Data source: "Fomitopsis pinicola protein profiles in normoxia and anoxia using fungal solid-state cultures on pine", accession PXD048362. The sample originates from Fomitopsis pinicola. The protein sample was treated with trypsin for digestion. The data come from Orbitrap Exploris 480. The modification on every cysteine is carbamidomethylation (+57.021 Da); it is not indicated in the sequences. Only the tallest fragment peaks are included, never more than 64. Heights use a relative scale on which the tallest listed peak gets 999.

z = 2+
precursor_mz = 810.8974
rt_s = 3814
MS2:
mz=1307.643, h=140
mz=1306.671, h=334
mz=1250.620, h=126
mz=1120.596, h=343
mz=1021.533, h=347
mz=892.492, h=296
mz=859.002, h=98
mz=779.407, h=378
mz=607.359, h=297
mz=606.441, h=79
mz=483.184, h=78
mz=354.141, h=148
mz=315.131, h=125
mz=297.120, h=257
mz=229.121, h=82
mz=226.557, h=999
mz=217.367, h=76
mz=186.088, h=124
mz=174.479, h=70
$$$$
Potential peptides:
1. EGQGEVEIGDVGYLR (probable)
Modified residues: none
Monoisotopic mass: 1619.7791 Da
Cleavages seen: 6 of 14
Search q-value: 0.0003
From protein: Uncharacterized protein (FOMPIDRAFT_1050779, S8E7H3)
Precursor neutral mass: 1619.780 Da
Residues the ladder does not order: E1-Q3, G4-E5, G9-D10, V11-R15
Annotated peaks: 186.088 int GQ, 229.121 int EV, 297.120 b3-H2O, 315.131 b3, 354.141 b4-H2O, 483.184 b5-H2O, 607.359 y5, 779.407 y7, 892.492 y8, 1021.533 y9, 1120.596 y10, 1306.671 y12